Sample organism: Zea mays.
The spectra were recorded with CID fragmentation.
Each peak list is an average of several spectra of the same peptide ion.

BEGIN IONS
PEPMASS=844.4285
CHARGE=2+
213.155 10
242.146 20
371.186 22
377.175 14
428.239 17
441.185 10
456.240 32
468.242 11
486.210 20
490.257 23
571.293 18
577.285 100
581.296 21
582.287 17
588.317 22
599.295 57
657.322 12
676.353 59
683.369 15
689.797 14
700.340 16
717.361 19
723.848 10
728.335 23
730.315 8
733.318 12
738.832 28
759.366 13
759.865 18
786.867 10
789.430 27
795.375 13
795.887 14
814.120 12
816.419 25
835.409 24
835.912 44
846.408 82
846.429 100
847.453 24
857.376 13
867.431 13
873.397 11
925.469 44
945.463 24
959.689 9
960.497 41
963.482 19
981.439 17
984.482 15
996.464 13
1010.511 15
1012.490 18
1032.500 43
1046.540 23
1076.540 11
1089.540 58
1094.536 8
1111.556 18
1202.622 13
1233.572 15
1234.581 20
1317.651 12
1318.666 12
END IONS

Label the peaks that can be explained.
377.18 → y3+
490.26 → y4+
577.29 → y5+
676.35 → y6+
789.43 → y7+
960.50 → y9+
1089.54 → y10+
1202.62 → y11+
1317.65 → y12+
723.85 → y13++
759.37 → y14++
242.15 → b3+
371.19 → b4+
486.21 → b5+
599.30 → b6+
728.34 → b7+
1012.49 → b10+
1111.56 → b11+
581.30 → b6-H2O+
1094.54 → b11-NH3+
571.29 → a6+
700.34 → a7+
984.48 → a10+
835.41 → parent-H2O++
835.91 → parent-NH3++
213.16 → internal LV
759.87 → y14++ isotope
1318.67 → y12+ isotope

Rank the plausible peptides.
GLAEDIENGLVSLDSR
Estimated probability: 99%
Lower-ranked matches: none in contention

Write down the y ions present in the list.
y3, y4, y5, y6, y7, y9, y10, y11, y12, y13 and y14.

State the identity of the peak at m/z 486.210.
The annotation at m/z 486.210 is b5+, which stands for the first 5 residues (GLAED), charge 1+.

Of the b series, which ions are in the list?
b3, b4, b5, b6, b7, b10 and b11.